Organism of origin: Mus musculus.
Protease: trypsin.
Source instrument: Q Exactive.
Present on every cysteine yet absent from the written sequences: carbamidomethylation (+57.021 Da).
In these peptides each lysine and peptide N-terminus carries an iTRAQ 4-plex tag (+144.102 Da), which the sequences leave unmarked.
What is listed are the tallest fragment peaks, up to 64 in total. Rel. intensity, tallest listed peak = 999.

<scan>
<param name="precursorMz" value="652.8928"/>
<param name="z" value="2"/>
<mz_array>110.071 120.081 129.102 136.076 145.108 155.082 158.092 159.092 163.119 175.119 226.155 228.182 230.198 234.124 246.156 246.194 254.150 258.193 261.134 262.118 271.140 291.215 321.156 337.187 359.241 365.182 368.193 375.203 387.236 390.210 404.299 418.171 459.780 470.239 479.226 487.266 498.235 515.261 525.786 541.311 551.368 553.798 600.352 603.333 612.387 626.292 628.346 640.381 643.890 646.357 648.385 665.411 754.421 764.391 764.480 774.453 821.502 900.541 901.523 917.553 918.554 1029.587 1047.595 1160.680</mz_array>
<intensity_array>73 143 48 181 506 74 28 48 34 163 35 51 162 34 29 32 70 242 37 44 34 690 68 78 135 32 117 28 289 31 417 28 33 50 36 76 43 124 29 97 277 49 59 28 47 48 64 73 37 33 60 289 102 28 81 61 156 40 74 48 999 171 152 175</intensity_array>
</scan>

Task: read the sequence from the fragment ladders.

The precursor's neutral mass is 1303.771 Da, given m/z 652.8928 and charge 2+.

y ladder as read from the C-terminus, with water plus a proton (19.018) as the base:
y1 291.215: +272.197 = K(+144.10)
y2 404.299: +113.084 = L/I
y3 551.368: +147.069 = F
y4 665.411: +114.043 = N
y5 764.480: +99.069 = V
y6 821.502: +57.022 = G
y7 918.554: +97.052 = P
y8 1047.595: +129.041 = E
Gap between the last y ion and the whole peptide (MH+): 257.18 = L/I with the terminal +144.10

b series, read from the N-terminus, starting from a proton (1.007):
b1 258.193: +257.186 = L/I with the terminal +144.10
b2 387.236: +129.043 = E
b4 541.311: +154.075 = maybe G + P; order not shown
b5 640.381: +99.070 = V
b6 754.421: +114.040 = N
From the final b ion to the full peptide (MH+, water subtracted): 532.35 = an unassigned stretch

The matched peptide reads IEPGVNFLK and has a calculated mass of 1303.774 Da. Note that the steps do not separate L from I.

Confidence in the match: firm, 99%
Fragment ions: 120.081 = imm. F, 145.108 = intact tag, 155.082 = internal-PG, 230.198 = a1, 234.124 = internal-NF-CO, 254.150 = internal-PGV, 258.193 = b1, 262.118 = internal-NF, 271.140 = internal-GVN, 291.215 = y1, 359.241 = a2, 368.193 = internal-PGVN, 375.203 = internal-NFL, 387.236 = b2, 404.299 = y2, 459.780 = y7 2+, 515.261 = internal-PGVNF, 541.311 = b4, 551.368 = y3, 612.387 = a5, 628.346 = internal-PGVNFL, 640.381 = b5, 643.890 = precursor-H2O 2+, 648.385 = y4-NH3, 665.411 = y4, 754.421 = b6, 764.480 = y5, 821.502 = y6, 901.523 = y7-NH3, 918.554 = y7, 1029.587 = y8-H2O, 1047.595 = y8